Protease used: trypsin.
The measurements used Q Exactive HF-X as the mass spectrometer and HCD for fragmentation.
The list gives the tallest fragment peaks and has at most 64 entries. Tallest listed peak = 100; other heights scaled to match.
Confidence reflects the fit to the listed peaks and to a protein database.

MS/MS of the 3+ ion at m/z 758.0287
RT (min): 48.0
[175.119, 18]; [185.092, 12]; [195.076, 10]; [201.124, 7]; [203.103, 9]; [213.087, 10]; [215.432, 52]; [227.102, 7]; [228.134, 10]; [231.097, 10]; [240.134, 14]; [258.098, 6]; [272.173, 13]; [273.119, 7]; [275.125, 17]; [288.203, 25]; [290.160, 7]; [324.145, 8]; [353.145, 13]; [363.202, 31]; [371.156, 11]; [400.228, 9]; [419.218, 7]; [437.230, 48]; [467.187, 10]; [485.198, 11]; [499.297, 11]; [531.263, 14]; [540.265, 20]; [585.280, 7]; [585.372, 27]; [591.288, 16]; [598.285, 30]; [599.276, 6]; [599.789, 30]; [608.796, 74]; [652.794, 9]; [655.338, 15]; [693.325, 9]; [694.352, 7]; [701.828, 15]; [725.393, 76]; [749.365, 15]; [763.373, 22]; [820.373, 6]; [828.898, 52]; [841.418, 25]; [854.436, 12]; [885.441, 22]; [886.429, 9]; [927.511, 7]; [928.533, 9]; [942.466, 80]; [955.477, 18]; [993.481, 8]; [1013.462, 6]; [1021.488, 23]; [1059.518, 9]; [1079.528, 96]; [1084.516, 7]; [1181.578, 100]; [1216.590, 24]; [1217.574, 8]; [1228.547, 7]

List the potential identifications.
ETGTNLMSEKPETEPEVQPR
Conf.: 0.99

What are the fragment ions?
175.119,y1
272.173,y2
400.228,y3
499.297,y4
725.393,y6
363.202,y6²⁺
854.436,y7
955.477,y8
1084.516,y9
1181.578,y10
591.288,y10²⁺
655.338,y11²⁺
763.373,y13²⁺
828.898,y14²⁺
885.441,y15²⁺
942.466,y16²⁺
1021.488,y18²⁺
231.097,b2
820.373,y14-NH3²⁺
213.087,b2-H2O
371.156,b4-H2O
485.198,b5-H2O
598.285,b6-H2O
599.276,b6-NH3
203.103,a2
227.102,int PE
228.134,int NL
273.119,int GTN